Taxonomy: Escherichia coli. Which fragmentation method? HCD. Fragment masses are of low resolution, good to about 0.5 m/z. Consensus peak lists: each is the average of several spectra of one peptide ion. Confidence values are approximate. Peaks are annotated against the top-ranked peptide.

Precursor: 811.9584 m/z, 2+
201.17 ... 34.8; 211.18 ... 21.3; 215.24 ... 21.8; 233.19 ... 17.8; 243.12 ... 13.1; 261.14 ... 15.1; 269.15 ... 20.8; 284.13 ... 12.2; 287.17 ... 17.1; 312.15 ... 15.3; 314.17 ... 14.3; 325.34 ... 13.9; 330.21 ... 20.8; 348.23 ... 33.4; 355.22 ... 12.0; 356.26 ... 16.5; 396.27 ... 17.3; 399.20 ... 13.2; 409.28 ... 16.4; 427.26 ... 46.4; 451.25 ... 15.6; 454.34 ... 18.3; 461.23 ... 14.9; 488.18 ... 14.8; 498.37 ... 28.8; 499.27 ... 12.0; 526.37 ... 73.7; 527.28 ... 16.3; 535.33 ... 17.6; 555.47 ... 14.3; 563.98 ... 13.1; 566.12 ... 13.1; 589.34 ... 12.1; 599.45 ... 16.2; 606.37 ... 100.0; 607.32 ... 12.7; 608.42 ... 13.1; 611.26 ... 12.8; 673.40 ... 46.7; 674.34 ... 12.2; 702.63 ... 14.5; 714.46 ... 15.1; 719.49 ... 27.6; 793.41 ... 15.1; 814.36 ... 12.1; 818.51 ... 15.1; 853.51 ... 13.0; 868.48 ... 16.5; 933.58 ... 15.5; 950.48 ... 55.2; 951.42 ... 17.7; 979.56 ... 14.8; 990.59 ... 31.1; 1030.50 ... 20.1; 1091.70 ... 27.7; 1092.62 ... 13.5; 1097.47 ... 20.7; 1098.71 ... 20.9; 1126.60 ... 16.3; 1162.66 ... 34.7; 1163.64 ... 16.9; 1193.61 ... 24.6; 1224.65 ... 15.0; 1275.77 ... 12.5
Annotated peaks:
  606.37 y5
  719.49 y6 +L
  818.51 y7 +V
  933.58 y8 +D
  990.59 y9 +G
  1091.70 y10 +T
  1162.66 y11 +A
  1275.77 y12 +L
  201.17 b2 +SL
  348.23 b3 +F
  461.23 b4 +L
  589.34 y5-NH3
  330.21 b3-H2O
  607.32 y5 isotope
  1092.62 y10 isotope
  1163.64 y11 isotope
Best hit: SLFLATGDVLPL[Label:13C(6)]NEK
Conf.: very strong
Molecular formula: C68[13C]6H121N17O23
Explained intensity: 31%
Bonds covered: 9 of 14
Source protein: Uncharacterized protein YahJ (yahJ, P77554)
Species: Escherichia coli
Order taken from the database: S1-L2, P11-K15